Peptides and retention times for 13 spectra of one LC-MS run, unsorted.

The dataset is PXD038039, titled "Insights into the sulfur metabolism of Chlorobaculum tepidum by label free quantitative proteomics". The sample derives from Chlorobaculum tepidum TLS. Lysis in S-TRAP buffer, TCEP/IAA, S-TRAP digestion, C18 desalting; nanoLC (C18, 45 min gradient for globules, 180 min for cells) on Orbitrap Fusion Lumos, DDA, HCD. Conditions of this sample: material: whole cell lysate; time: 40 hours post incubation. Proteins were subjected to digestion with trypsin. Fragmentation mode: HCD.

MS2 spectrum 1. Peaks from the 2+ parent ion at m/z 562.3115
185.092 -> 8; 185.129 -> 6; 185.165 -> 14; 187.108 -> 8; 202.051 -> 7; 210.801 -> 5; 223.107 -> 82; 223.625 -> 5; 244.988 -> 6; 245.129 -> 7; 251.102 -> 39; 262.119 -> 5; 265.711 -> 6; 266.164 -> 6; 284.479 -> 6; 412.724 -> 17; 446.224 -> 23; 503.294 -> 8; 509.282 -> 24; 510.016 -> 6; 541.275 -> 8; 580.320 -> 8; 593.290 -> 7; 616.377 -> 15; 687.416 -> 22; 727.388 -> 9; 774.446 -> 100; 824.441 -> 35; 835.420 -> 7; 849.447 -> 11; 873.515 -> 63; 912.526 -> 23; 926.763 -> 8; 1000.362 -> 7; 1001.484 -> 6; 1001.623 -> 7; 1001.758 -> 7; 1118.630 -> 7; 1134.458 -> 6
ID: SYVSALQSIR
Estimated confidence: very strong, 99%
Interpreted peaks: 503.294: y4 | 616.377: y5 | 687.416: y6 | 774.446: y7 | 873.515: y8 | 251.102: b2 | 223.107: a2 | 185.129: int. AL | 187.108: int. VS
tR = 102.8 min

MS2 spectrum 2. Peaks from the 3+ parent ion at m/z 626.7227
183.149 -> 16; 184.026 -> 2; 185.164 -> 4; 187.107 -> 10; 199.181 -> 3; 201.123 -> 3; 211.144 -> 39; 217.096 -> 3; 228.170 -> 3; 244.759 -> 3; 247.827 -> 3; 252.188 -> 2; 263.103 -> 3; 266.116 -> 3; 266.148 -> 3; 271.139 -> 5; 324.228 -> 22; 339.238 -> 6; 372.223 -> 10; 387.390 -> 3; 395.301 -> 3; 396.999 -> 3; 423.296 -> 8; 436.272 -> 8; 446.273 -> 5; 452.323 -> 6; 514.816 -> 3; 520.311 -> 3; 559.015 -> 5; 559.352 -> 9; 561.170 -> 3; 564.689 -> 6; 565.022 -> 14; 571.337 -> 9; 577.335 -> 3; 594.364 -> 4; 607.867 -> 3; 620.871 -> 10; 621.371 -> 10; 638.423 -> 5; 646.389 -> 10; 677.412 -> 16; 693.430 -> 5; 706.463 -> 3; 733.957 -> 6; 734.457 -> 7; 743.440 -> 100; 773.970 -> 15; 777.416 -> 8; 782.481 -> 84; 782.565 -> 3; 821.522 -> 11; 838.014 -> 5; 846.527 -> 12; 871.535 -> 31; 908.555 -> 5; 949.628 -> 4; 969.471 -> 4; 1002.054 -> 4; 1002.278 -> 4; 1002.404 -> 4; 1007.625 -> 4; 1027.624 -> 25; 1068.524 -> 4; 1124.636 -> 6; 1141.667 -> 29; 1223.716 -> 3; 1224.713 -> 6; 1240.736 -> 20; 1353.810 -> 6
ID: SVKPLIVNGVKPSIATVR
Estimated confidence: very strong, 99%
Interpreted peaks: 446.273: y4 | 559.352: y5 | 646.389: y6 | 743.440: y7 | 372.223: y7 2+ | 871.535: y8 | 436.272: y8 2+ | 1027.624: y10 | 1141.667: y11 | 571.337: y11 2+ | 1240.736: y12 | 620.871: y12 2+ | 1353.810: y13 | 677.412: y13 2+ | 733.957: y14 2+ | 782.481: y15 2+ | 846.527: y16 2+ | 564.689: y16 3+ | 187.107: b2 | 638.423: b6 | 908.555: b9 | 1007.625: b10 | 1124.636: y11-NH3 | 1223.716: y12-NH3 | 773.970: y15-NH3 2+ | 838.014: y16-NH3 2+ | 183.149: int. PL-CO | 201.123: int. SI | 211.144: int. PL | 228.170: int. VK | 271.139: int. VNG | 324.228: int. PLI | 339.238: int. KPL | 423.296: int. PLIV | 452.323: int. KPLI | 594.364: int. PLIVNG | 621.371: y12 2+ isotope | 734.457: y14 2+ isotope
tR = 117.9 min

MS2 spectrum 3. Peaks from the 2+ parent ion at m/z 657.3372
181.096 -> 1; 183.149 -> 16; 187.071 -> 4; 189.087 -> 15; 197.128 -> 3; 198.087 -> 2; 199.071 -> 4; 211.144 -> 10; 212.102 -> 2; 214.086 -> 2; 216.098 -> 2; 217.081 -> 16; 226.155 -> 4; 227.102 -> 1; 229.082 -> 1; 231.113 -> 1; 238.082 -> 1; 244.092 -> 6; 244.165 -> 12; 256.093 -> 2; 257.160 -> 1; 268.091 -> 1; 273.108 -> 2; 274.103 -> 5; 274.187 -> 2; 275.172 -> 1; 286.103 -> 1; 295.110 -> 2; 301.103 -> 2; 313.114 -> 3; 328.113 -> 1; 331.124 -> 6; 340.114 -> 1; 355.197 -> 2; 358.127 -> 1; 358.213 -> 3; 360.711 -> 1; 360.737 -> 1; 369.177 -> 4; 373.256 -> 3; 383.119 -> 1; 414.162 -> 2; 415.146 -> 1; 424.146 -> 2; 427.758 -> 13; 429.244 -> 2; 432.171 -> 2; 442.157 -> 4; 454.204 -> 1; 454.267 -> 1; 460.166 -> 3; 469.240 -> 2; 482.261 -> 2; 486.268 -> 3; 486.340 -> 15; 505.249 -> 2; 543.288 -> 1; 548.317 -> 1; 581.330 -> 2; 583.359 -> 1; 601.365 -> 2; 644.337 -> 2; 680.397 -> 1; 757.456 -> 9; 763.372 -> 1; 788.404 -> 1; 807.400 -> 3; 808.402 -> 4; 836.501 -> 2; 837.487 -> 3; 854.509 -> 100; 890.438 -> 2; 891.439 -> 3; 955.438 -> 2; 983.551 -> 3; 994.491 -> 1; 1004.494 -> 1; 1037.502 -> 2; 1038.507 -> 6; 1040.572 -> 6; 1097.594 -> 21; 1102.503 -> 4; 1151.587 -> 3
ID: SEGGEPVGDIVVR
Estimated confidence: very strong, 99%
Interpreted peaks: 274.187: y2 | 373.256: y3 | 486.340: y4 | 601.365: y5 | 757.456: y7 | 854.509: y8 | 427.758: y8 2+ | 983.551: y9 | 1040.572: y10 | 1097.594: y11 | 217.081: b2 | 274.103: b3 | 331.124: b4 | 460.166: b5 | 257.160: y2-NH3 | 583.359: y5-H2O | 836.501: y8-H2O | 837.487: y8-NH3 | 199.071: b2-H2O | 256.093: b3-H2O | 313.114: b4-H2O | 442.157: b5-H2O | 189.087: a2 | 432.171: a5 | 187.071: int. EG | 197.128: int. PV | 227.102: int. EP | 244.092: int. EGG | 369.177: int. PVGD | 482.261: int. PVGDI | 581.330: int. PVGDIV
tR = 85.5 min

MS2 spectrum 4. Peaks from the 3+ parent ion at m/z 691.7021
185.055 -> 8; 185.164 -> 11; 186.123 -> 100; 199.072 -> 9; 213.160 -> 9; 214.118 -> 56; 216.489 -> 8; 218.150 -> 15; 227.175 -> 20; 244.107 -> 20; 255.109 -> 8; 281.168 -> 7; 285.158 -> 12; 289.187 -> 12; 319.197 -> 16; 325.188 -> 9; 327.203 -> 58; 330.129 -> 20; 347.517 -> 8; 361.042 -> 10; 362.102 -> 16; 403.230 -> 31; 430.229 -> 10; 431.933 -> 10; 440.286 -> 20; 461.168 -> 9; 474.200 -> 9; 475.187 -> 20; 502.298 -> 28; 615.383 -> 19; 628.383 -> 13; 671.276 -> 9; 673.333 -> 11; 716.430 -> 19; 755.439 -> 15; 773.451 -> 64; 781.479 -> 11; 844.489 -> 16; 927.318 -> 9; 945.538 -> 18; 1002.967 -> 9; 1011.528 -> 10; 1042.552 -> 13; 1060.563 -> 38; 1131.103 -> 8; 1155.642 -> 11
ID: NVLLVDDMIDTAGTIVNAAK
Estimated confidence: very strong, 99%
Interpreted peaks: 218.150: y2 | 289.187: y3 | 403.230: y4 | 502.298: y5 | 615.383: y6 | 716.430: y7 | 773.451: y8 | 844.489: y9 | 945.538: y10 | 1060.563: y11 | 214.118: b2 | 327.203: b3 | 440.286: b4 | 755.439: y8-H2O | 1042.552: y11-H2O | 1155.642: y12-H2O | 186.123: a2 | 185.164: int. VL-CO | 213.160: int. VL | 227.175: int. LL | 285.158: int. VNA | 330.129: int. VDD | 362.102: int. DDM | 461.168: int. VDDM | 475.187: int. DDMI
tR = 181.9 min

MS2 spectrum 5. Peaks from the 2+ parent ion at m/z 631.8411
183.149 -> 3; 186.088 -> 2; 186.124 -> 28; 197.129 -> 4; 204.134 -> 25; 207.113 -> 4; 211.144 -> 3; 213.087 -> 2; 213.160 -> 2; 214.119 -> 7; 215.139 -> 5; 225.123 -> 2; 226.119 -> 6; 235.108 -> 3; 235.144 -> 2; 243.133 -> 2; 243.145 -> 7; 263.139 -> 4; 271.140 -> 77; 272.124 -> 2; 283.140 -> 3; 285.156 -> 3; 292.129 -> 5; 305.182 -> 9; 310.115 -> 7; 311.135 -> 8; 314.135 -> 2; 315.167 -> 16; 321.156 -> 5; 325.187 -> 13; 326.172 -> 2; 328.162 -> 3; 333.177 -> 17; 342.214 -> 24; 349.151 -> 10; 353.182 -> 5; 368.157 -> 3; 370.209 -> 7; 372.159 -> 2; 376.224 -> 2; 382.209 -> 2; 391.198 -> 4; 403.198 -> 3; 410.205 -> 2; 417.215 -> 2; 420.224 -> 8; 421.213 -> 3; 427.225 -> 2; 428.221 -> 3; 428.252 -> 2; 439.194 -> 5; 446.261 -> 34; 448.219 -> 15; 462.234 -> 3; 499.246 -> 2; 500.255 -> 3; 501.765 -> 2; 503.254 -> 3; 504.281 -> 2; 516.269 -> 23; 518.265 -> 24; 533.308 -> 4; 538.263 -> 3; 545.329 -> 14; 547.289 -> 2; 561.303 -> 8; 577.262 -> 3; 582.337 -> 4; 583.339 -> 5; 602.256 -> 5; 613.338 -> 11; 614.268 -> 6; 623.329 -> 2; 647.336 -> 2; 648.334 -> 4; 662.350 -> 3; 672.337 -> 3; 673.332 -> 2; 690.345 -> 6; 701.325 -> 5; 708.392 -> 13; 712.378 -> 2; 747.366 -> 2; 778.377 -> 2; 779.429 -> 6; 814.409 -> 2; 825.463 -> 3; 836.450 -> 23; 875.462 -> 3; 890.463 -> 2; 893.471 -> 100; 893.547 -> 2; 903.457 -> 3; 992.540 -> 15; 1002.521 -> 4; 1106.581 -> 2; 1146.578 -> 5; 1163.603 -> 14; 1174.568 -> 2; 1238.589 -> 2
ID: VGNVGGAYVLEGK
Estimated confidence: very strong, 99%
Interpreted peaks: 204.134: y2 | 333.177: y3 | 446.261: y4 | 545.329: y5 | 708.392: y6 | 779.429: y7 | 836.450: y8 | 893.471: y9 | 992.540: y10 | 1106.581: y11 | 1163.603: y12 | 271.140: b3 | 370.209: b4 | 427.225: b5 | 186.124: y2-H2O | 315.167: y3-H2O | 428.252: y4-H2O | 875.462: y9-H2O | 1146.578: y12-NH3 | 353.182: b4-NH3 | 410.205: b5-NH3 | 538.263: b7-NH3 | 701.325: b8-NH3 | 243.145: a3 | 342.214: a4 | 623.329: precursor-NH3 2+ | 186.088: int. GGA | 207.113: int. AY-CO | 213.160: int. VL | 214.119: int. NV | 215.139: int. LE-CO | 225.123: int. LE-H2O | 235.108: int. AY | 235.144: int. YV-CO | 243.133: int. LE | 263.139: int. YV | 285.156: int. VGGA | 292.129: int. GAY | 328.162: int. GNVG | 349.151: int. GGAY | 376.224: int. YVL | 391.198: int. GAYV
tR = 84.8 min

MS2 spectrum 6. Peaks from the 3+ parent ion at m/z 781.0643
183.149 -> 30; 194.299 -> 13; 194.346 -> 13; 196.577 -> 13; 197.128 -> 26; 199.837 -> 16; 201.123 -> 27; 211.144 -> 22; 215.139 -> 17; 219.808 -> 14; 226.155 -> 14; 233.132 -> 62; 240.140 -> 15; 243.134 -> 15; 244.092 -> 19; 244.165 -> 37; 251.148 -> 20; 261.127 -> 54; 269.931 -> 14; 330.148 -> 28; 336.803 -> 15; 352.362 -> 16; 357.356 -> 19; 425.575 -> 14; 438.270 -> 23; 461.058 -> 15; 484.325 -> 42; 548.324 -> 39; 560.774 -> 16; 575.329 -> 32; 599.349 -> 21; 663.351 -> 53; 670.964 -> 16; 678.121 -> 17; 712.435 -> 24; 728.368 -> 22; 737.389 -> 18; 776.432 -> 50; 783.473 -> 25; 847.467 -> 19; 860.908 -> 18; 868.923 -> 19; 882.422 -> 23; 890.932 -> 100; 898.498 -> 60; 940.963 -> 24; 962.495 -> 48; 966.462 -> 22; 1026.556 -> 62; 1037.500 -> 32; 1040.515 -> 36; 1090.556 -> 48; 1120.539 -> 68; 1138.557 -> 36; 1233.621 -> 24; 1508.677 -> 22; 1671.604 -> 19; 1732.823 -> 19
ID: NPIHLFEDATIQDAIDLM(ox)IR
Estimated confidence: very strong, 99%
Interpreted peaks: 548.324: y4 | 663.351: y5 | 776.432: y6 | 847.467: y7 | 962.495: y8 | 1090.556: y9 | 575.329: b5 | 966.462: b8 | 1037.500: b9 | 1138.557: b10 | 484.325: y4-CH4SO | 599.349: y5-CH4SO | 712.435: y6-CH4SO | 783.473: y7-CH4SO | 898.498: y8-CH4SO | 1026.556: y9-CH4SO | 1120.539: b10-H2O | 560.774: b10-H2O 2+ | 1233.621: b11-H2O
tR = 176.9 min

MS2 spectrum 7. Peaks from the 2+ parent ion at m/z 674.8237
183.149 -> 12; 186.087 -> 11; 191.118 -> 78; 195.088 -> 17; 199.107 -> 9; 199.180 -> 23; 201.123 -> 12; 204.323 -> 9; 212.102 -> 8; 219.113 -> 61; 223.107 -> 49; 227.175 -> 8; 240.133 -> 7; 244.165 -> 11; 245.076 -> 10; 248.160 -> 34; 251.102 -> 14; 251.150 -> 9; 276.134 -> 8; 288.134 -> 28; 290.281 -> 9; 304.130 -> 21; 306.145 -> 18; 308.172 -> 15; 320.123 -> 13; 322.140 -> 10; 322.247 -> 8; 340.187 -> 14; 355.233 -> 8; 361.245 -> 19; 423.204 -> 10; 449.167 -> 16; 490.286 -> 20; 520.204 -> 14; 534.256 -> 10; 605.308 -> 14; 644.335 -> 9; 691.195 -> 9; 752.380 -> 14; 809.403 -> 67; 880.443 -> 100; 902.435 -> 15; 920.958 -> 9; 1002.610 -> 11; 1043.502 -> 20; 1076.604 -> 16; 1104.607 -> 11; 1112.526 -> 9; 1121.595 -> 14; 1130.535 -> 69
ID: FASYAGFDEITK
Estimated confidence: very strong, 99%
Interpreted peaks: 248.160: y2 | 361.245: y3 | 490.286: y4 | 605.308: y5 | 752.380: y6 | 809.403: y7 | 880.443: y8 | 1043.502: y9 | 1130.535: y10 | 219.113: b2 | 306.145: b3 | 1112.526: y10-H2O | 288.134: b3-H2O | 191.118: a2 | 223.107: int. SY-CO | 245.076: int. DE | 251.102: int. SY | 276.134: int. AGF | 304.130: int. ASY-H2O | 320.123: int. GFD | 322.140: int. ASY | 449.167: int. GFDE
tR = 111.6 min

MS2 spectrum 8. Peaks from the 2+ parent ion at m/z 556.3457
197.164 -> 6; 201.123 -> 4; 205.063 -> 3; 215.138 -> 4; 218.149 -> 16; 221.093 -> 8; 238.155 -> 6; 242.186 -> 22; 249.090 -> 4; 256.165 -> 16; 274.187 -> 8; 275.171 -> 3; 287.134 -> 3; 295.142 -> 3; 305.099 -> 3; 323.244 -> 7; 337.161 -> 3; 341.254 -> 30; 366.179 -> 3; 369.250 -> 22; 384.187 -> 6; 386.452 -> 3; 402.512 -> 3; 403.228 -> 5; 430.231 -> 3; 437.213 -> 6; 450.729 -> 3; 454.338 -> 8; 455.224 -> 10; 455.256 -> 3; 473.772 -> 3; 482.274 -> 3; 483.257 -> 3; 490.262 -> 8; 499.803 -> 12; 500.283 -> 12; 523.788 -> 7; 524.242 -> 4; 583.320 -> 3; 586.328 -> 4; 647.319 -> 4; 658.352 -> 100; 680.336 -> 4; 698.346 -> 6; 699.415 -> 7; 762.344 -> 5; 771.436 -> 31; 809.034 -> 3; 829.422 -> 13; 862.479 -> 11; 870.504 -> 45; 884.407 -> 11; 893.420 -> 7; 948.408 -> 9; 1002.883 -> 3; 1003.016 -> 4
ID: LKVLPASQAGK
Estimated confidence: very strong, 99%
Interpreted peaks: 275.171: y3 | 403.228: y4 | 490.262: y5 | 658.352: y7 | 771.436: y8 | 870.504: y9 | 499.803: y10 2+ | 242.186: b2 | 341.254: b3 | 454.338: b4 | 323.244: b3-H2O | 287.134: int. ASQ | 384.187: int. PASQ | 455.224: int. PASQA
tR = 65.3 min

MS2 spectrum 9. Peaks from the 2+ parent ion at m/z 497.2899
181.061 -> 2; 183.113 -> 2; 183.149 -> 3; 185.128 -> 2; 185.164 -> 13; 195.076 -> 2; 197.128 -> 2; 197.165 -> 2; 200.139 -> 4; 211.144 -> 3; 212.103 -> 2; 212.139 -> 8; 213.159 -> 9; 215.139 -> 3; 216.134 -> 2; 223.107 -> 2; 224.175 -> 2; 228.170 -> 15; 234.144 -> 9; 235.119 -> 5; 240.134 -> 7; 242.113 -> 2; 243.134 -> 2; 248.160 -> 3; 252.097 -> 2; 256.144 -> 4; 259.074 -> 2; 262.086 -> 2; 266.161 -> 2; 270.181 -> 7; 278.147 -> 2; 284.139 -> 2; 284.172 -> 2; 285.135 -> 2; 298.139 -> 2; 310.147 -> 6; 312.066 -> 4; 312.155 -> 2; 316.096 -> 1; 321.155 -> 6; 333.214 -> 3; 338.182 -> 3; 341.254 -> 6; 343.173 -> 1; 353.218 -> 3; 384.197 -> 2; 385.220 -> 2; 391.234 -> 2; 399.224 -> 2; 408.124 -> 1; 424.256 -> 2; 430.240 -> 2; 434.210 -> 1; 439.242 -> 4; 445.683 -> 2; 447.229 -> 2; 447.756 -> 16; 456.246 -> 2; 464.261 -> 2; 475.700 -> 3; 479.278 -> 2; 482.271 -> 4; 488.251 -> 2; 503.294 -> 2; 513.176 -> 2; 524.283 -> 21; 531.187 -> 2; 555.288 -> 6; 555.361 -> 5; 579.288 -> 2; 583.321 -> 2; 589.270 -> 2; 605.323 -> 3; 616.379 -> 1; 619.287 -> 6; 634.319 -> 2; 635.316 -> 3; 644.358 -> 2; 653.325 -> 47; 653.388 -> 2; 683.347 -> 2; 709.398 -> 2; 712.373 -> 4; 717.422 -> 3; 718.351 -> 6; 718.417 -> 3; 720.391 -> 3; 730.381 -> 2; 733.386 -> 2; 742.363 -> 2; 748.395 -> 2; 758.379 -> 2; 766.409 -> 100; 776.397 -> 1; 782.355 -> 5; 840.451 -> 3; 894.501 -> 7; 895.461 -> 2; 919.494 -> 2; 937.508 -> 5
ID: VKIESVYR
Estimated confidence: very strong, 99%
Interpreted peaks: 338.182: y2 | 524.283: y4 | 653.325: y5 | 766.409: y6 | 894.501: y7 | 447.756: y7 2+ | 228.170: b2 | 341.254: b3 | 321.155: y2-NH3 | 635.316: y5-H2O | 748.395: y6-H2O | 439.242: y7-NH3 2+ | 211.144: b2-NH3 | 215.139: int. IE-CO | 243.134: int. IE
tR = 64.2 min

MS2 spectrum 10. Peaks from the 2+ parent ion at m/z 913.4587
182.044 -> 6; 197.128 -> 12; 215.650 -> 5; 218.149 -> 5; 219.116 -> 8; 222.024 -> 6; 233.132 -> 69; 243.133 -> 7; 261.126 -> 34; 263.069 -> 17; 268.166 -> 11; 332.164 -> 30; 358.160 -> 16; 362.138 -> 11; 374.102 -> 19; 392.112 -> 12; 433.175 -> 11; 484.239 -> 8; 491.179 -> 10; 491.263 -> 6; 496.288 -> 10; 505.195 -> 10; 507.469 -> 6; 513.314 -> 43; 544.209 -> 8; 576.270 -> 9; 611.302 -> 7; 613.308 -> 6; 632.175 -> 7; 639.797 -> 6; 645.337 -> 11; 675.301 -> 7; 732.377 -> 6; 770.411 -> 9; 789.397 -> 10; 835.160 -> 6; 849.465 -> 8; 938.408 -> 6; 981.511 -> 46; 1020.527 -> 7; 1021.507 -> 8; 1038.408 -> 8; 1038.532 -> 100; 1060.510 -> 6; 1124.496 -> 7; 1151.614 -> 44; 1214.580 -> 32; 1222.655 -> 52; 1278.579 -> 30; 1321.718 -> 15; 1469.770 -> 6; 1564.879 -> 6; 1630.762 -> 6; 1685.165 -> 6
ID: IEDM(ox)VALGPNGAEPLQR
Estimated confidence: very strong, 99%
Interpreted peaks: 513.314: y4 | 770.411: y7 | 981.511: y9 | 491.263: y9 2+ | 1038.532: y10 | 1151.614: y11 | 1222.655: y12 | 1321.718: y13 | 243.133: b2 | 358.160: b3 | 505.195: b4 | 675.301: b6 | 496.288: y4-NH3 | 1020.527: y10-H2O | 1021.507: y10-NH3 | 611.302: b6-CH4SO | 263.069: int. DM(ox) | 268.166: int. LGP | 362.138: int. DM(ox)V | 374.102: int. EDM(ox)-H2O | 392.112: int. EDM(ox) | 433.175: int. DM(ox)VA | 491.179: int. EDM(ox)V
Apparently also in the isolation window: M(ox)IATDPGSVNDM(ox)ASWAK [z=2] - 218.149: y2 | 261.126: b2 | 332.164: b3 | 938.408: y8 | 1124.496: y10 | 1278.579: y12
tR = 99.4 min

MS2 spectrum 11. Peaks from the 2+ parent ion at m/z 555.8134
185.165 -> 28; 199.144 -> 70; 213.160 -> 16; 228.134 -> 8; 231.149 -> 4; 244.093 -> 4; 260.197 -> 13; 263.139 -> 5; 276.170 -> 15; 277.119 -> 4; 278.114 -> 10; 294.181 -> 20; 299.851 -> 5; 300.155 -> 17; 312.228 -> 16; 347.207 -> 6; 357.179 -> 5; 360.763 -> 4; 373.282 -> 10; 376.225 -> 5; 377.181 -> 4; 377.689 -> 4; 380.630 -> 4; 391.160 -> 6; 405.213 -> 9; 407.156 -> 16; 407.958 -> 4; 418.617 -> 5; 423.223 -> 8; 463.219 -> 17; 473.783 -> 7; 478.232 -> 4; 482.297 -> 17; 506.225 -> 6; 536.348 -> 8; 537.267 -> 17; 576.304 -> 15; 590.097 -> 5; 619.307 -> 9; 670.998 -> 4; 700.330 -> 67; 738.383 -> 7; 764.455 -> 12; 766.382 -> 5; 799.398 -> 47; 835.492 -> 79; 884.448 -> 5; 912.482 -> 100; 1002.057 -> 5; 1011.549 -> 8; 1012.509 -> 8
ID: VVLVYNEFK
Estimated confidence: very strong, 99%
Interpreted peaks: 294.181: y2 | 423.223: y3 | 537.267: y4 | 700.330: y5 | 799.398: y6 | 912.482: y7 | 1011.549: y8 | 199.144: b2 | 312.228: b3 | 405.213: y3-H2O | 185.165: int. VL-CO | 213.160: int. VL | 244.093: int. NE | 263.139: int. VY | 277.119: int. EF | 278.114: int. YN | 376.225: int. LVY | 377.181: int. VYN | 391.160: int. NEF | 407.156: int. YNE | 506.225: int. VYNE
Apparently also in the isolation window: FKAEVYILK [z=2] - 260.197: y2 | 276.170: b2 | 347.207: b3 | 373.282: y3 | 738.383: b6 | 764.455: y6 | 835.492: y7
tR = 109.3 min

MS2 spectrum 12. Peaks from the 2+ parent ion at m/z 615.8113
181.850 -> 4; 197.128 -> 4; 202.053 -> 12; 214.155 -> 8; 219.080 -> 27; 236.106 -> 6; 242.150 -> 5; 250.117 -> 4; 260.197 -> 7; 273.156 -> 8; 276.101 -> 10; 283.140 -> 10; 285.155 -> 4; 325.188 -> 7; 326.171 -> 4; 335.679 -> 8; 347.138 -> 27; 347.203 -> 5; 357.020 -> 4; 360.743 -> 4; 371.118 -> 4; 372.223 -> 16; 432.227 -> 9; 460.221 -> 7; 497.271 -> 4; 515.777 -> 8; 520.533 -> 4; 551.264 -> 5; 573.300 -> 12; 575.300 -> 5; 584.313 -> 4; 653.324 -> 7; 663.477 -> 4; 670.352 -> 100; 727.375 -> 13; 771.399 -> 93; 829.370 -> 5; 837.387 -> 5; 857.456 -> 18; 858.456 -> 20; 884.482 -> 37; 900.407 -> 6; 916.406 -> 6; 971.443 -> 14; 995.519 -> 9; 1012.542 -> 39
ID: AM(ox)QITPPETAR
Estimated confidence: very strong, 99%
Interpreted peaks: 347.203: y3 | 573.300: y5 | 670.352: y6 | 335.679: y6 2+ | 771.399: y7 | 884.482: y8 | 1012.542: y9 | 219.080: b2 | 347.138: b3 | 460.221: b4 | 653.324: y6-NH3 | 995.519: y9-NH3 | 283.140: b3-CH4SO | 497.271: b5-CH4SO | 432.227: a4 | 214.155: int. QI-CO | 242.150: int. QI | 276.101: int. M(ox)Q
tR = 55.8 min

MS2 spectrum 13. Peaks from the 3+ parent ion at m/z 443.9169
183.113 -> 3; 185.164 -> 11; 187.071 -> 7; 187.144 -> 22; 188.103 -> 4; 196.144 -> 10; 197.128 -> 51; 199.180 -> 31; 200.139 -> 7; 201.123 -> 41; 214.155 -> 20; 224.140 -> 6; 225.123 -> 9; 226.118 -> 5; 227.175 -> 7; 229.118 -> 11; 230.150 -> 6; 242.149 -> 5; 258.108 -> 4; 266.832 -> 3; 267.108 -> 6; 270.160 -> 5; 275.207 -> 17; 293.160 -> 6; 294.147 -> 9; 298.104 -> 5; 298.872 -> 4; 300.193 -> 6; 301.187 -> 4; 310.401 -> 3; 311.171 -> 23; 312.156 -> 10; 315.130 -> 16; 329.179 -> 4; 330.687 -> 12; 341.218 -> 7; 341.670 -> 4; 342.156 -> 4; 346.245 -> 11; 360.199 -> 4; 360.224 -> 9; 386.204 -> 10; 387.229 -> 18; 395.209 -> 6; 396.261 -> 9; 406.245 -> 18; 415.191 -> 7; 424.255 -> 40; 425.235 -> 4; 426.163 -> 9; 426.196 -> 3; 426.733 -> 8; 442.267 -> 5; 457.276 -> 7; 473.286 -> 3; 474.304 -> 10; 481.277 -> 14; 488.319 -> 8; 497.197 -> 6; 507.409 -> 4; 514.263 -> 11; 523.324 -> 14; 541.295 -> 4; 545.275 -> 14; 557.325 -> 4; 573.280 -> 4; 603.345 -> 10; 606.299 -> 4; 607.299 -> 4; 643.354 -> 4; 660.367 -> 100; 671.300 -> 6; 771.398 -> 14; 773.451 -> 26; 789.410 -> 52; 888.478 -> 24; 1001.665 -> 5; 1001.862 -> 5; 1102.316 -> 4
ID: QISLVEGEQAKK
Estimated confidence: very strong, 99%
Interpreted peaks: 275.207: y2 | 346.245: y3 | 474.304: y4 | 603.345: y5 | 660.367: y6 | 330.687: y6 2+ | 789.410: y7 | 395.209: y7 2+ | 888.478: y8 | 242.149: b2 | 329.179: b3 | 442.267: b4 | 457.276: y4-NH3 | 771.398: y7-H2O | 386.204: y7-H2O 2+ | 224.140: b2-H2O | 225.123: b2-NH3 | 311.171: b3-H2O | 312.156: b3-NH3 | 424.255: b4-H2O | 425.235: b4-NH3 | 523.324: b5-H2O | 214.155: a2 | 301.187: a3 | 183.113: int. IS-H2O | 187.071: int. EG | 200.139: int. AK | 201.123: int. IS | 229.118: int. VE | 258.108: int. EQ | 300.193: int. SLV | 315.130: int. GEQ
tR = 60.6 min